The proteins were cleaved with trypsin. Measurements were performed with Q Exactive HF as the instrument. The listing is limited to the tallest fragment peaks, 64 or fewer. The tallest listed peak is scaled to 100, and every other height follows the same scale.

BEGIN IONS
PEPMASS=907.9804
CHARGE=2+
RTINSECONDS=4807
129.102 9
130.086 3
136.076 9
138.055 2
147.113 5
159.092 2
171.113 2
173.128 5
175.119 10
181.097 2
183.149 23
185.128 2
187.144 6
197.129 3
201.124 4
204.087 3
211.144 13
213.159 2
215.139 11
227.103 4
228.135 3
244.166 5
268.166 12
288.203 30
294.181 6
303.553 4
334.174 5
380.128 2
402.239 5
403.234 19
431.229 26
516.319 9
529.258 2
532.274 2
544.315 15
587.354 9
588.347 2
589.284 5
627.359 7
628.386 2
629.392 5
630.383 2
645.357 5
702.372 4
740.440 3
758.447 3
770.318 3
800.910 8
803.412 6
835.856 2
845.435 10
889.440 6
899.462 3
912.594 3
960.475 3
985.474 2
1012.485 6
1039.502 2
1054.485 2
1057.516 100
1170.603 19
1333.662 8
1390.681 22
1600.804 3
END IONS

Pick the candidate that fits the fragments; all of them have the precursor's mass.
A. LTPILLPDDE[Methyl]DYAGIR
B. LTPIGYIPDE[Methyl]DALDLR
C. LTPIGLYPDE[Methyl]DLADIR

B (LTPIGYIPDE[Methyl]DALDLR). The counts of b and y ions that match are 6 for A, 18 for B and 15 for C.

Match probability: 0.90
Peak identities: 175.12 (y1) | 288.20 (y2) | 403.23 (y3) | 516.32 (y4) | 587.35 (y5) | 702.37 (y6) | 845.44 (y7) | 960.48 (y8) | 1057.52 (y9) | 529.26 (y9(2+)) | 1170.60 (y10) | 1333.66 (y11) | 1390.68 (y12) | 1600.80 (y14) | 800.91 (y14(2+)) | 215.14 (b2) | 645.36 (b6) | 758.45 (b7) | 1039.50 (y9-H2O) | 197.13 (b2-H2O) | 294.18 (b3-H2O) | 627.36 (b6-H2O) | 740.44 (b7-H2O) | 187.14 (a2) | 899.46 (precursor-NH3(2+)) | 171.11 (int(IG)) | 183.15 (int(PI-CO)) | 185.13 (int(AL)) | 211.14 (int(PI)) | 268.17 (int(PIG)) | 334.17 (int(IGY)) | 431.23 (int(PIGY)) | 544.32 (int(PIGYI)) | 136.08 (immonium Y)